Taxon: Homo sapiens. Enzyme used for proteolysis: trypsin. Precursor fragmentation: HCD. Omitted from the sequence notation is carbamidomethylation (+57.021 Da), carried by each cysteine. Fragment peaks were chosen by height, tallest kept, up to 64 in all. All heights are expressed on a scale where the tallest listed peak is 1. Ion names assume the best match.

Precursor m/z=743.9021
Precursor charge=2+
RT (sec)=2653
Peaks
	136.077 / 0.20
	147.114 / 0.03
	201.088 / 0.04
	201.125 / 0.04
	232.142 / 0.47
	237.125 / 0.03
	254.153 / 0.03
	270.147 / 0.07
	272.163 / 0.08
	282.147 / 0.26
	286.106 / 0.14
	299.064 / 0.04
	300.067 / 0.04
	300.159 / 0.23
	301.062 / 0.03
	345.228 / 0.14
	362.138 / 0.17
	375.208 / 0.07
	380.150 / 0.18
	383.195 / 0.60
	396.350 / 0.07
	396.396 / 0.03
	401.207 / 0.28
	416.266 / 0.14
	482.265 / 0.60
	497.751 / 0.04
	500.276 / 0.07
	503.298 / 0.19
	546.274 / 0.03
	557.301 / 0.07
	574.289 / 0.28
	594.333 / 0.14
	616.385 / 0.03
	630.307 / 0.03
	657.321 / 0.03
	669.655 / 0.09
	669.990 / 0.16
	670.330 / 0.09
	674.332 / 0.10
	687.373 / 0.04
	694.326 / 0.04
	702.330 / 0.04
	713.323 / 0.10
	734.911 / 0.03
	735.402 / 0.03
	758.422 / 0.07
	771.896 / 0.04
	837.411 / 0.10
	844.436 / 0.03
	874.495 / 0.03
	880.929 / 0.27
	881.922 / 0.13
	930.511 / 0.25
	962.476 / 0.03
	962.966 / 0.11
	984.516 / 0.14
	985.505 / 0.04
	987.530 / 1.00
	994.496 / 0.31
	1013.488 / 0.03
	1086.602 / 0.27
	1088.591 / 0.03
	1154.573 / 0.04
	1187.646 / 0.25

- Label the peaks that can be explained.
  232.142 [y_2] | 345.228 [y_3] | 416.266 [y_4] | 503.298 [y_5] | 616.385 [y_6] | 930.511 [y_9] | 987.530 [y_10] | 1086.602 [y_11] | 1187.646 [y_12] | 594.333 [y_12^2+] | 687.373 [y_14^2+] | 201.088 [b_2] | 300.159 [b_3] | 401.207 [b_4] | 500.276 [b_5] | 557.301 [b_6] | 984.516 [b_10] | 282.147 [b_3-18] | 383.195 [b_4-18] | 482.265 [b_5-18] | 272.163 [a_3] | 201.125 [internal-VT]

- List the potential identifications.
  {"[+42.0106]-ASVTVGGEQISAIGR": 0.99}